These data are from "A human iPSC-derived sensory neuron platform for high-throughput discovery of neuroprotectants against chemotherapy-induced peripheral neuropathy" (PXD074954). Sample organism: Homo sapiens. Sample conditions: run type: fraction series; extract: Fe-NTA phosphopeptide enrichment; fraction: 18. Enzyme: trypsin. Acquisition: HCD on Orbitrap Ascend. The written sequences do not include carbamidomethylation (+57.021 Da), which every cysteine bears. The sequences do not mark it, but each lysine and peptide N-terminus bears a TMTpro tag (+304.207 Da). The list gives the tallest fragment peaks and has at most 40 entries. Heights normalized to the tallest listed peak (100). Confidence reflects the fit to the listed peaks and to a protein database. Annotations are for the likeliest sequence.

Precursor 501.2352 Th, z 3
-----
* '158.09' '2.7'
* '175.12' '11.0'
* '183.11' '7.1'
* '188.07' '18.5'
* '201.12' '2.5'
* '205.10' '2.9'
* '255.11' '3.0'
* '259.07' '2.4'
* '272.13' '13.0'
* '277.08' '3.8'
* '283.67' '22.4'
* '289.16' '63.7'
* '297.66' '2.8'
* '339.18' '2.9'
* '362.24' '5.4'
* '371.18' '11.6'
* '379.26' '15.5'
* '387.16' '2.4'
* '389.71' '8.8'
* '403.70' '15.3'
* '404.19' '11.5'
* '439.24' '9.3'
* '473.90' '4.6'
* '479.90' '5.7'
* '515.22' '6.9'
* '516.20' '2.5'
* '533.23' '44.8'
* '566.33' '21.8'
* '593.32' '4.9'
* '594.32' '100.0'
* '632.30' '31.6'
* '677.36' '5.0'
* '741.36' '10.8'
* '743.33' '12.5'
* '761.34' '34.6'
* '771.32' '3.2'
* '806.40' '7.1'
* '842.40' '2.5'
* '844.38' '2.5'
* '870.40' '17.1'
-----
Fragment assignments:
- y1, 175.12
- y2, 289.16
- y3, 404.19
- y4, 533.23
- y5, 632.30
- y6, 761.34
- b1, 362.24
- b3, 594.32
- b4, 741.36
- b5, 870.40
- y1-NH3, 158.09
- y2-NH3, 272.13
- y3-NH3, 387.16
- y4-H2O, 515.22
- y4-NH3, 516.20
- y6-H2O, 743.33
- y7-CH4SO, 844.38
- b4-CH4SO, 677.36
- b5-CH4SO, 806.40
- a3, 566.33
- a5, 842.40
- parent-CH4SO^3, 479.90
- internal M[Oxidation]E-H2O, 259.07
- internal M[Oxidation]E, 277.08
Peptide matches:
- GS[Dehydrated]YM[Oxidation]EVEDNR: 90%
Elemental formula: C56[13C]7H97N15[15N]2O23S
Error: -0.1 ppm
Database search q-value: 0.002
Protein: Aquaporin-4 (AQP4, P55087)
Organism: Homo sapiens
Residues the ladder does not order: S2-Y3